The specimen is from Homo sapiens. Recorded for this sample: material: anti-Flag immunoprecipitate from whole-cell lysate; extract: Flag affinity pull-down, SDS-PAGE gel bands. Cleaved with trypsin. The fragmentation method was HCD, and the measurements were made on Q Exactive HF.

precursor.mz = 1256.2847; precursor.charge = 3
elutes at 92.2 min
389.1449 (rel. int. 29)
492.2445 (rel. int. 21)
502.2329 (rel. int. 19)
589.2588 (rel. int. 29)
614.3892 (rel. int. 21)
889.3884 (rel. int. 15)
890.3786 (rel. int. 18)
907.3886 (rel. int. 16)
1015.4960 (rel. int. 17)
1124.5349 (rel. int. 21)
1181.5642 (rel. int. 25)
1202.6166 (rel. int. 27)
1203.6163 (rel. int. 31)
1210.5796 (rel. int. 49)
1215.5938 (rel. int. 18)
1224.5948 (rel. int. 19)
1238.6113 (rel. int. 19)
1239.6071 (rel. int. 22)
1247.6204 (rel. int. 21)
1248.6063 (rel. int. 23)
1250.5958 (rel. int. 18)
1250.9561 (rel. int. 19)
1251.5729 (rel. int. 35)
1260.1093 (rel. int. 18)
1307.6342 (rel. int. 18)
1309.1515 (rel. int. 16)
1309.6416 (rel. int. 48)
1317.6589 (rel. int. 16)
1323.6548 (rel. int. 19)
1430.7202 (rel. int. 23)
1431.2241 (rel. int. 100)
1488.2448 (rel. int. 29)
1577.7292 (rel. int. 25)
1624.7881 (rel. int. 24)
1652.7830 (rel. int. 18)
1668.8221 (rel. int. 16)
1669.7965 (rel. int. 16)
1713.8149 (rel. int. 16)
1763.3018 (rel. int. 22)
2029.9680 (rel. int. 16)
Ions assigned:
| m/z | ion |
|---|---|
| 389.1449 | b4-18 |
| 502.2329 | b5-18 |
| 589.2588 | b6-18 |
| 614.3892 | y6 |
| 889.3884 | b8-18 |
| 890.3786 | b8-17 |
| 907.3886 | b8 |
| 1202.6166 | y10 |
| 1203.6163 | y10 iso1 |
| 1250.5958 | precursor-17^3 |
| 1260.1093 | y23-17^2 |
| 1430.7202 | y26^2 |
| 1624.7881 | b29-18^2 |
| 1668.8221 | y14 |
Best candidate: EGYGLSWNPNLSGHLLSASDDHTIC(+71.04)LWDISAVPK, probability 60% / another sequence or form, probability 40%